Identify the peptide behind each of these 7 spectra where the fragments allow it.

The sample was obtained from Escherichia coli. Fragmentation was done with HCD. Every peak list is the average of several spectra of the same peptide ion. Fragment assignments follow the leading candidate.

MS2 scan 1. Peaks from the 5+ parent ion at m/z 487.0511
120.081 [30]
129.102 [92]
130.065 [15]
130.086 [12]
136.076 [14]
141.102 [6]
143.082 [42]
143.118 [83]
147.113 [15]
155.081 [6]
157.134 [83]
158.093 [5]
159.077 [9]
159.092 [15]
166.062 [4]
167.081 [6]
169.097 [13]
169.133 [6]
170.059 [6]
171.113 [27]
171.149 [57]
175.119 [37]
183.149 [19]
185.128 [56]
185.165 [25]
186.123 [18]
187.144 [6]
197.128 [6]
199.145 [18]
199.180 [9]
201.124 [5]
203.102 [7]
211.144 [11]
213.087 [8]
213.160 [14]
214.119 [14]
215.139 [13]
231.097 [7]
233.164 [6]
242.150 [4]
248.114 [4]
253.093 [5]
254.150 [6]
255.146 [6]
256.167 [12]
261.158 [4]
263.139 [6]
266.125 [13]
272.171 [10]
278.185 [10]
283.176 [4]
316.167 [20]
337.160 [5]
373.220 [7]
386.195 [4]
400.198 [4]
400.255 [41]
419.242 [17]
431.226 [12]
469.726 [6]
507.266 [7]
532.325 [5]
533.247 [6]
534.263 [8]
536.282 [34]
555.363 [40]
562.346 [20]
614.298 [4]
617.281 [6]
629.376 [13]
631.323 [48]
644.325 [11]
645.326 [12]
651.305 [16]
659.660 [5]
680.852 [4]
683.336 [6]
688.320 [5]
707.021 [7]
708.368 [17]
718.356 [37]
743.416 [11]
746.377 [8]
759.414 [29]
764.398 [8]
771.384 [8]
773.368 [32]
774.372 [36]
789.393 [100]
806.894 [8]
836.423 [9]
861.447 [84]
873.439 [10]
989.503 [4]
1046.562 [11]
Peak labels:
- 175.12: y1 +R
- 272.17: y2 +P
- 373.22: y3 +T
- 536.28: y4 +Y
- 651.31: y5 +D
- 764.40: y6 +L
- 861.45: y7 +P
- 431.23: y7++
- 1046.56: y9 +GK
- 680.85: y11++ +WQ
- 806.89: y13++ +HD
- 659.66: y17+++
- 683.34: y18+++ +A
- 707.02: y19+++ +A
- 171.11: b2 +AV
- 242.15: b3 +A
- 158.09: y1-NH3
- 255.15: y2-NH3
- 746.38: y6-H2O
- 143.12: a2
- 214.12: internal AAA
- 266.13: internal GAH
- 283.18: internal GKP
- 337.16: internal AGAH
- 136.08: Imm-Y
- 159.09: Imm-W
Peptide call: AVAAAAGAHVHDWQGKPLDYTPR
ID confidence: firm
Alternatives: -

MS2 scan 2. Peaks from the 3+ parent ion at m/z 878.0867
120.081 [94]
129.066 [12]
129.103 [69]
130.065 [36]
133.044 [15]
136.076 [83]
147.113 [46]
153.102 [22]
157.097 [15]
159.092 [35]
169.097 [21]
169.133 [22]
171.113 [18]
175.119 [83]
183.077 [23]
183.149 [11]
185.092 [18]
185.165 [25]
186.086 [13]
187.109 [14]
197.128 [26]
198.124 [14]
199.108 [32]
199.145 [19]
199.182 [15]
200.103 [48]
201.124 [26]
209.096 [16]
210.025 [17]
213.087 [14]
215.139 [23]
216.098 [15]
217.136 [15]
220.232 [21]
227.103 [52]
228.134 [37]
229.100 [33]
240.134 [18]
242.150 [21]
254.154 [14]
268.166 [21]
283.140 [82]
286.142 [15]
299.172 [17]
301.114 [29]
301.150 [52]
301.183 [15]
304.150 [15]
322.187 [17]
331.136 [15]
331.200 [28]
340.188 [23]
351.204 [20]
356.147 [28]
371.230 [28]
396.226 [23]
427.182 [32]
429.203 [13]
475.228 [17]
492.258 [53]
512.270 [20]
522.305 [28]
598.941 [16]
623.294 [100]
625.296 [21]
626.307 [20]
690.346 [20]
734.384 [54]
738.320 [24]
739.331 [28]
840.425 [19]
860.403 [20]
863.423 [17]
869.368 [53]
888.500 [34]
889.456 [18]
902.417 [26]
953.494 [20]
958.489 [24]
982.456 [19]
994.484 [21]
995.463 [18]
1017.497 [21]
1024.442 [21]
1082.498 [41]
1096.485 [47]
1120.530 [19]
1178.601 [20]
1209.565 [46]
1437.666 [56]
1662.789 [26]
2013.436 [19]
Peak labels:
- 175.12: y1 +R
- 492.26: y4 +PGY
- 623.29: y5 +M
- 738.32: y6 +D
- 869.37: y7 +M
- 982.46: y8 +L
- 200.10: b2 +AQ
- 301.15: b3 +T
- 840.43: b8
- 953.49: b9 +L
- 1178.60: b11 +PQ
- 475.23: y4-NH3
- 183.08: b2-NH3
- 283.14: b3-H2O
- 396.23: b4-H2O
- 340.19: internal LPE
- 356.15: internal PEE
- 427.18: internal PEEA
- 136.08: Imm-Y
Peptide call: AQTLPEEALPQPM[+15.9949]LN[+0.9840]LMDMPGYR
ID confidence: tentative
Alternatives: AQTLPEEALPQ[+0.9840]PM[+15.9949]LNLMDMPGYR (tentative)

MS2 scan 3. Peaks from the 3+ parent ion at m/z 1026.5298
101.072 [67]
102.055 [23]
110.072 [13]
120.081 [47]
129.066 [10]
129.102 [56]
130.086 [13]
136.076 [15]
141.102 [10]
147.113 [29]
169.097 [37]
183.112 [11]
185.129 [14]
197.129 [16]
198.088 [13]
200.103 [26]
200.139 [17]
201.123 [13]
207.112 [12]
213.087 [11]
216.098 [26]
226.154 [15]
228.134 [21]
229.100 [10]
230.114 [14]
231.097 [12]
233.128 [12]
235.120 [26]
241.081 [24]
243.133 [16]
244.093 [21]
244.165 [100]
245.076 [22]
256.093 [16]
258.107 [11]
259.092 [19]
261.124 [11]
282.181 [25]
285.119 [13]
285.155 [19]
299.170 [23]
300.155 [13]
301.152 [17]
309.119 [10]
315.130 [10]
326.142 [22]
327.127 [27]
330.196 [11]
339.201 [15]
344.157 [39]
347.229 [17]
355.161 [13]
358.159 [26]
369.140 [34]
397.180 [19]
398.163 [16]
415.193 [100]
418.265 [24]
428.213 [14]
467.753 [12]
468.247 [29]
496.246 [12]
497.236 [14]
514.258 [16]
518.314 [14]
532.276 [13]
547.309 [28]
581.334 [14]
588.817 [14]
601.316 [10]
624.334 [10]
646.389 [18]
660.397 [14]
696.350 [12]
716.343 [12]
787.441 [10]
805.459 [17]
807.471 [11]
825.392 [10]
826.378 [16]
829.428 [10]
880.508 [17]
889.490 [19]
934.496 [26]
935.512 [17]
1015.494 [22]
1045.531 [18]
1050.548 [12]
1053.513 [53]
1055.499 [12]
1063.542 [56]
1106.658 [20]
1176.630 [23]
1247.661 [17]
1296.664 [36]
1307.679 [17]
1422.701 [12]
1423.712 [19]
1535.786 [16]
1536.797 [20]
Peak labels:
- 147.11: y1 +K
- 347.23: y3 +SL
- 418.27: y4 +A
- 547.31: y5 +E
- 660.40: y6 +I
- 807.47: y7 +F
- 935.51: y8 +Q
- 1050.55: y9 +D
- 1307.68: y12 +GSL
- 1422.70: y13 +D
- 1535.79: y14 +L
- 1296.66: y24++
- 129.10: y1-H2O
- 130.09: y1-NH3
- 330.20: y3-NH3
- 235.12: b4-NH3++
- 624.33: b6-H2O
- 428.21: b8-NH3++
- 1063.54: b20-NH3++
- 201.12: a2
- 299.17: internal QAV
- 301.15: internal TQA
- 101.07: Imm-Q
- 102.06: Imm-E
- 120.08: Imm-F
- 1423.71: y13 isotope
- 1536.80: y14 isotope
Peptide call: DLRTGVETRN[+0.9840]TQAVLDGSLDQFIEASLK
ID confidence: good
Alternatives: -

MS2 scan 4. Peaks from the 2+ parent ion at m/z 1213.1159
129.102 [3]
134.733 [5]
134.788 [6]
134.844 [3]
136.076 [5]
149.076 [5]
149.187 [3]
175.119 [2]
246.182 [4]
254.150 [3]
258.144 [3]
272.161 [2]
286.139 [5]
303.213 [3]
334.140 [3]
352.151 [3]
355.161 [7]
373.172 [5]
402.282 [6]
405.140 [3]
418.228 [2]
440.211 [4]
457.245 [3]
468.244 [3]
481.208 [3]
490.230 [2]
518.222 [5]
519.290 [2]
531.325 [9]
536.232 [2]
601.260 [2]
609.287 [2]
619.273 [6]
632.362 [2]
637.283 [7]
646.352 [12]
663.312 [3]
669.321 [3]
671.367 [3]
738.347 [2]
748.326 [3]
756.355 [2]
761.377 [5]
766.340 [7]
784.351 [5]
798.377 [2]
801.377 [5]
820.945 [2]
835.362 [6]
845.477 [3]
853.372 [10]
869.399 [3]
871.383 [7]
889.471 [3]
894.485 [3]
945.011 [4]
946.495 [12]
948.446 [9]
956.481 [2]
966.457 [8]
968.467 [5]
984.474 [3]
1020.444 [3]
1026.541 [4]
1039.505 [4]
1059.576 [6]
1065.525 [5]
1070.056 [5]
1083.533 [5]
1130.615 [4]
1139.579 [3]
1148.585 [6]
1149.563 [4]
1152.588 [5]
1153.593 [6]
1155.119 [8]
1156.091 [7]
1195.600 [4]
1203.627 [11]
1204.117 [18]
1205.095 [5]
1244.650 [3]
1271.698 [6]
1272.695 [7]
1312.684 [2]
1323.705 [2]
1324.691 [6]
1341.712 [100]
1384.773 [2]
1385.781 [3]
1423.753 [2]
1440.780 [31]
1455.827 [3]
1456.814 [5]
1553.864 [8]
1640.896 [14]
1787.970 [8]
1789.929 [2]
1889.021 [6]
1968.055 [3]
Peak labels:
- 303.21: y2 +RK
- 402.28: y3 +V
- 531.33: y4 +E
- 646.35: y5 +D
- 761.38: y6 +D
- 889.47: y7 +K
- 946.50: y8 +G
- 1059.58: y9 +L
- 1130.62: y10 +A
- 286.14: b3 +DGI
- 373.17: b4 +S
- 536.23: b5 +Y
- 637.28: b6 +T
- 784.35: b7 +F
- 871.38: b8 +S
- 984.47: b9 +I
- 1083.53: b10 +V
- 129.10: y1-H2O
- 1324.69: y12-H2O
- 1423.75: y13-H2O
- 355.16: b4-H2O
- 518.22: b5-H2O
- 619.27: b6-H2O
- 766.34: b7-H2O
- 853.37: b8-H2O
- 966.46: b9-H2O
- 1065.53: b10-H2O
- 258.14: a3
- 609.29: a6
- 756.36: a7
- 956.48: a9
- 1204.12: p-H2O++
- 334.14: internal SYT-H2O
- 352.15: internal SYT
- 136.08: Imm-Y
Peptide call: DGISYTFSIVPN[+0.9840]ALGKDDEVRK
ID confidence: firm
Alternatives: -

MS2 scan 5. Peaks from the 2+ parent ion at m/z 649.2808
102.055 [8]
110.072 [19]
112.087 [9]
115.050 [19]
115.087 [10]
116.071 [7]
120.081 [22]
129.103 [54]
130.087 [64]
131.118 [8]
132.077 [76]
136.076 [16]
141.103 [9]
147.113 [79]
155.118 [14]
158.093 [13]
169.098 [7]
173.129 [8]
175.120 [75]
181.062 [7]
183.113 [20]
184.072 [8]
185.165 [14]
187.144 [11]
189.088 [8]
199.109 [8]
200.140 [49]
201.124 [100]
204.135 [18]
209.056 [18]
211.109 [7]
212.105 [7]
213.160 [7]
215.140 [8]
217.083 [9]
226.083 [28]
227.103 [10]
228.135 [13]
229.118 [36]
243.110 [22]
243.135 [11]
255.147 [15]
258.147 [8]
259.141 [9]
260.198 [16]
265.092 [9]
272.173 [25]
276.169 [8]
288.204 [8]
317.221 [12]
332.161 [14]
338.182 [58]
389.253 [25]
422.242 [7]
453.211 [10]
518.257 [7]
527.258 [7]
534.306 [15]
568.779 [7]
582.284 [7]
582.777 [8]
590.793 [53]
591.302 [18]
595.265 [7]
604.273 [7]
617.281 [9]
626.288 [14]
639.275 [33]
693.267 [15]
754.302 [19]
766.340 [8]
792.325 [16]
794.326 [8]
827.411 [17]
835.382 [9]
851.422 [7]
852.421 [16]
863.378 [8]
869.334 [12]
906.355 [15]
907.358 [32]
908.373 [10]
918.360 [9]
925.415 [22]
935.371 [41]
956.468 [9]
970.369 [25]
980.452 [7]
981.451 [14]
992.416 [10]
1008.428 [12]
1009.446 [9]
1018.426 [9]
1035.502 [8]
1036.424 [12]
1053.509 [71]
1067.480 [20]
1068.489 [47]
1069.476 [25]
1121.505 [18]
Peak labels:
- 175.12: y1 +R
- 338.18: y2 +Y
- 453.21: y3 +D
- 639.28: y5 +AD
- 754.30: y6 +N[+0.9840]
- 869.33: y7 +D
- 970.37: y8 +T
- 229.12: b2 +DI
- 158.09: y1-NH3
- 211.11: b2-H2O
- 201.12: a2
- 112.09: Imm-R-NH3
- 136.08: Imm-Y
Peptide call: DIVTDN[+0.9840]ADDYR
ID confidence: firm
Alternatives: -

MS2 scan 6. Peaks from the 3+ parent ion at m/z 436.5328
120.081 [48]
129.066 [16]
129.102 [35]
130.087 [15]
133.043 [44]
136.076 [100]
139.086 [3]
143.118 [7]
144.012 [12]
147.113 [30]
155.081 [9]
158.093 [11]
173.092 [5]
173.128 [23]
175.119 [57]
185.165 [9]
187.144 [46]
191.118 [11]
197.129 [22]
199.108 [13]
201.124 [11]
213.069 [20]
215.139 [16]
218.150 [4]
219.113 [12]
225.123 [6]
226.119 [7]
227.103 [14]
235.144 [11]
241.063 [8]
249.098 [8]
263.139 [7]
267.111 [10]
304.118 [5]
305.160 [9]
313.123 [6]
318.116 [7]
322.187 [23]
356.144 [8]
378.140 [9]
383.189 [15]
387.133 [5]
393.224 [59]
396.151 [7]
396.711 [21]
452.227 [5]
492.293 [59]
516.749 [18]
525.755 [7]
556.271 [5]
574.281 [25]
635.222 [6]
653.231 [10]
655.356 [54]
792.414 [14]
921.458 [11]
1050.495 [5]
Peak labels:
- 175.12: y1 +R
- 322.19: y2 +F
- 393.22: y3 +A
- 492.29: y4 +V
- 655.36: y5 +Y
- 792.41: y6 +H
- 396.71: y6++
- 921.46: y7 +E
- 1050.50: y8 +E
- 525.76: y8++
- 574.28: y9++ +P
- 383.19: y9+++
- 387.13: b3 +C[+57.0215]PE
- 653.23: b5 +EH
- 158.09: y1-NH3
- 305.16: y2-NH3
- 452.23: y7-H2O++
- 516.75: y8-H2O++
- 635.22: b5-H2O
- 318.12: b5-H2O++
- 133.04: a1
- 191.12: internal AF-CO
- 199.11: internal PE-CO
- 219.11: internal AF
- 227.10: internal PE
- 235.14: internal YV-CO
- 249.10: internal EH-H2O
- 263.14: internal YV
- 267.11: internal EH
- 356.14: internal PEE
- 378.14: internal EEH-H2O
- 396.15: internal EEH
- 120.08: Imm-F
- 136.08: Imm-Y
Peptide call: C[+57.0215]PEEHYVAFR
ID confidence: firm
Alternatives: -

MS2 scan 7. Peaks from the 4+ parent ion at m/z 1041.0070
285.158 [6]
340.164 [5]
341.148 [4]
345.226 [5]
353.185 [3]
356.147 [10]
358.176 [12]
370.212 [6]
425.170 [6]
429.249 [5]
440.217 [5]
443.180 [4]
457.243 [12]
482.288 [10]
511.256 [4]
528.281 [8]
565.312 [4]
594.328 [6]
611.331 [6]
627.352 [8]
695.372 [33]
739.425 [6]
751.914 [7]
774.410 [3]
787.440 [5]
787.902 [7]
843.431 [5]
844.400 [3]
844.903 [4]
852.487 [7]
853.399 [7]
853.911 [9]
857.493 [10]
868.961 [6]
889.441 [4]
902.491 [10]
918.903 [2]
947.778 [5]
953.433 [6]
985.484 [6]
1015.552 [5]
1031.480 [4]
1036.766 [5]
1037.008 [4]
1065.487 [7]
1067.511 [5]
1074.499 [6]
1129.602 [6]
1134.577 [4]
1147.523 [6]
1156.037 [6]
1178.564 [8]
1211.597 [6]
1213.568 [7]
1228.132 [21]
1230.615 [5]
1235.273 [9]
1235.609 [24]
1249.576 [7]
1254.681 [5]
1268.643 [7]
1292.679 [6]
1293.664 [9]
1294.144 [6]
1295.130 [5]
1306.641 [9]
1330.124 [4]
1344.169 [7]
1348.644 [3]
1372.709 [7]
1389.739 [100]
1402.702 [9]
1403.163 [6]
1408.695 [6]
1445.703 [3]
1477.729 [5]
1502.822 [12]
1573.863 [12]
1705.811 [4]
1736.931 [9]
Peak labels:
- 345.23: y3 +GIR
- 482.29: y4 +H
- 611.33: y5 +E
- 739.43: y6 +K
- 370.21: y6++
- 902.49: y7 +Y
- 1129.60: y9 +NL
- 565.31: y9++
- 1292.68: y10 +Y
- 1389.74: y11 +P
- 695.37: y11++
- 1502.82: y12 +L
- 751.91: y12++
- 1573.86: y13 +A
- 787.44: y13++
- 1736.93: y14 +Y
- 868.96: y14++
- 1228.13: y20++
- 1293.66: y21++ +M
- 1344.17: y22++ +T
- 1408.70: y23++ +Q[+0.9840]
- 1235.61: y31+++
- 1268.64: y32+++ +V
- 1306.64: y33+++ +N
- 358.18: b3 +DKN
- 457.24: b4 +V
- 528.28: b5 +A
- 627.35: b6 +V
- 774.41: b7 +F
- 889.44: b8 +D
- 853.91: b15++
- 1031.48: b18++ +PEE
- 1330.12: b23++
- 1372.71: y11-NH3
- 340.16: b3-H2O
- 341.15: b3-NH3
- 440.22: b4-NH3
- 511.26: b5-NH3
- 844.90: b15-H2O++
- 1147.52: b20-H2O++
- 429.25: a4
- 1036.77: p-NH3++++
- 285.16: internal NVA
- 356.15: internal PEE
- 443.18: internal PEES
- 1037.01: p-NH3++++ isotope
Peptide call: DKNVAVFDTAFHQ[+0.9840]TMPEESYLYALPYNLYKEHGIR
ID confidence: firm
Alternatives: -